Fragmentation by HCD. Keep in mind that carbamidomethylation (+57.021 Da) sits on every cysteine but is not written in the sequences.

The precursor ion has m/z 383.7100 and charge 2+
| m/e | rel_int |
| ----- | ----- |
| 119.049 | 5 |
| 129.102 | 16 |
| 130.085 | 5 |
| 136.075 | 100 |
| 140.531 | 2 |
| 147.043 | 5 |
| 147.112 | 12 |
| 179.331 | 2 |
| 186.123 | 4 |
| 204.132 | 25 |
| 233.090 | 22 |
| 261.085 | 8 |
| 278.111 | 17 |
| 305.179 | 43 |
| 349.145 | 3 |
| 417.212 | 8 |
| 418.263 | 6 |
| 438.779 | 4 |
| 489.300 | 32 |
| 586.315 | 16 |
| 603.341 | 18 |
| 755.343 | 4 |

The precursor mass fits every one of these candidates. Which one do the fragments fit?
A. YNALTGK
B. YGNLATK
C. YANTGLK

YNALTGK (A).

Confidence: 0.90
Fragment assignments:
129.102	y1-H2O
130.085	y1-NH3
136.075	imm(Y)
147.112	y1
186.123	y2-H2O
204.132	y2
261.085	b2-NH3
278.111	b2
305.179	y3
349.145	b3
418.263	y4
489.300	y5
586.315	y6-NH3
603.341	y6